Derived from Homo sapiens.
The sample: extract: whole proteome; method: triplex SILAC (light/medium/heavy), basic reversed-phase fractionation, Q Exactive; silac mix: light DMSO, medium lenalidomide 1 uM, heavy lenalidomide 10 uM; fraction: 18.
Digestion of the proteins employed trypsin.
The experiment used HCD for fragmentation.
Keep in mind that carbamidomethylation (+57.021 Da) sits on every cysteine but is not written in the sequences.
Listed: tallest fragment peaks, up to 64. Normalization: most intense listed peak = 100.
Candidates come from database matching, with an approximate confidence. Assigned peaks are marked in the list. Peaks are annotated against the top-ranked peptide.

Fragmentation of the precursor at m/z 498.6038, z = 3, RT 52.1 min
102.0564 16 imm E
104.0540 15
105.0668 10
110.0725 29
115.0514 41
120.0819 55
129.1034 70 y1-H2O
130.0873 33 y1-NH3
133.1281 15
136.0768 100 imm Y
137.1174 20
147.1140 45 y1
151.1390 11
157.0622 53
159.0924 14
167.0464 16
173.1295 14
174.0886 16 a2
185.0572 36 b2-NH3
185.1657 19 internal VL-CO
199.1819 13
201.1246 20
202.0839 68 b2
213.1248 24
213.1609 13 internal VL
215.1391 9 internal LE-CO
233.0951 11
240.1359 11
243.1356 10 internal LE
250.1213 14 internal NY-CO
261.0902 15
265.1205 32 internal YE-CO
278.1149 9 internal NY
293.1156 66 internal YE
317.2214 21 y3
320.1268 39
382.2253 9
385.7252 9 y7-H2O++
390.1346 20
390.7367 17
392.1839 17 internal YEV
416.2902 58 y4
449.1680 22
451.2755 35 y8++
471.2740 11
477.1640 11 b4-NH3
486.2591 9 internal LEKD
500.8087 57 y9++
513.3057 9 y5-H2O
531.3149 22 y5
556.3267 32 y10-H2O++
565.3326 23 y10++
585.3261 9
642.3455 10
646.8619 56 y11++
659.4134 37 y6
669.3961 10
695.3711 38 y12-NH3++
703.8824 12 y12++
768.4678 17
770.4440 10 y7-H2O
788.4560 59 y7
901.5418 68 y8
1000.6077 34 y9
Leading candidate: SNYEVLEKDVGLK
Estimated confidence: almost certain, 99%
Matched intensity: 68%
Source protein: Focal adhesion kinase 1 (PTK2, Q05397)
Location: 192-204
Precursor neutral mass: 1492.790 Da